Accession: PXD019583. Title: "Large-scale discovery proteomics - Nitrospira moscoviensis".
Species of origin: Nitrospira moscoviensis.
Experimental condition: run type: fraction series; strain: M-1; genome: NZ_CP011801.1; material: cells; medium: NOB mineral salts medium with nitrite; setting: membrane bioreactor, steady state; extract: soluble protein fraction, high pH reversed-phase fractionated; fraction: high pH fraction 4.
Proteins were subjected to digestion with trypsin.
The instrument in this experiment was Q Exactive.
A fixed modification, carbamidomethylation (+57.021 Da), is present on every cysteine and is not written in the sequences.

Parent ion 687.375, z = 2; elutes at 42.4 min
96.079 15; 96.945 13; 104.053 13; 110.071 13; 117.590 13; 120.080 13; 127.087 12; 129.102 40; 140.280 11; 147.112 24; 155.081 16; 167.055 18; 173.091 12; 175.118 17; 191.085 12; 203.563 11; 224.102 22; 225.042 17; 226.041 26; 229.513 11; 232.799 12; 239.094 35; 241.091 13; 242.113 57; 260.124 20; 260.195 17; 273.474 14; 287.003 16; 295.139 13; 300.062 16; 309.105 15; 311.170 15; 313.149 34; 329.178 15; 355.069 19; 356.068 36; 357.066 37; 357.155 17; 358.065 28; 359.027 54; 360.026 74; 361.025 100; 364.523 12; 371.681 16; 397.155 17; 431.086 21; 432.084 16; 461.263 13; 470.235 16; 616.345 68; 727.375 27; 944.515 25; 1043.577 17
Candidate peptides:
1. ATSAVTVQPGMALK: 0.99
Elemental formula: C59H104N16O19S
Matched intensity: 34%
Bonds covered: 7 of 13
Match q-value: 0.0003
Species: Nitrospira moscoviensis
Precursor neutral mass: 1372.735 Da
Ion assignments: 104.053: immonium M; 129.102: y1-18; 147.112: y1; 155.081: b2-18; 173.091: b2; 242.113: b3-18; 260.124: b3; 260.195: y2; 311.170: int. TVQ-18; 313.149: b4-18; 329.178: int. TVQ; 357.155: int. PGMA; 616.345: y6; 727.375: y7-17; 944.515: y9; 1043.577: y10